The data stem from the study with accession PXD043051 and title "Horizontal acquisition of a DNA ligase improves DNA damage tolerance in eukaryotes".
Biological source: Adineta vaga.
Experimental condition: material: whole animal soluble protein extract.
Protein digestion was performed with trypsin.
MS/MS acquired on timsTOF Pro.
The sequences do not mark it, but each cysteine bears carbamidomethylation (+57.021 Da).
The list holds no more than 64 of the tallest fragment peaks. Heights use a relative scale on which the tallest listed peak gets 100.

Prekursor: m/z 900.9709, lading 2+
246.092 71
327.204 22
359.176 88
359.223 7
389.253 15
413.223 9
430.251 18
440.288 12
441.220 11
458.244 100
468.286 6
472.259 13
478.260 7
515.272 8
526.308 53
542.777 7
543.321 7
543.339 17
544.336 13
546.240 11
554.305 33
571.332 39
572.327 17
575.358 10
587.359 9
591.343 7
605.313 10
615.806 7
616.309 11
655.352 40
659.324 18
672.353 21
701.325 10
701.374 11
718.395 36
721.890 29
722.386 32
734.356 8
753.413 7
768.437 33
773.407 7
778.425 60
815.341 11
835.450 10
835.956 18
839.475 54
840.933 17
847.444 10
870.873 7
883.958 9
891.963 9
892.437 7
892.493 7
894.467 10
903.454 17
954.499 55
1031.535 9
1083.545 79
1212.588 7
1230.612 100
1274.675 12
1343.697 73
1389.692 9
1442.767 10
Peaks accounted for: y3 +LTR at 389.253 | y4 +H at 526.308 | y5 +E at 655.352 | y6 +L at 768.437 | y7 +A at 839.475 | y8 +D at 954.499 | y9 +E at 1083.545 | y10 +F at 1230.612 | y10²⁺ at 615.806 | y11 +L at 1343.697 | y11²⁺ at 672.353 | y12 +V at 1442.767 | y12²⁺ at 721.890 | y13²⁺ +L at 778.425 | y14²⁺ +N at 835.450 | b2 +MN at 246.092 | b3 +L at 359.176 | b4 +V at 458.244 | b5 +L at 571.332 | b6 +F at 718.395 | b7 +E at 847.444 | y10-H2O at 1212.588 | b4-NH3 at 441.220 | b5-NH3 at 554.305 | b6-NH3 at 701.374 | a4 at 430.251 | precursor-H2O²⁺ at 891.963 | internal-NLV at 327.204 | internal-NLVL at 440.288 | y10²⁺+i at 616.309 | y12²⁺+i at 722.386 | y14²⁺+i at 835.956
Suggested sequence: MNLVLFEDALEHLTR (confidence 0.50); else MNLVLFEDAIEHLTR (confidence 0.50)
Measured neutral mass: 1799.927 Da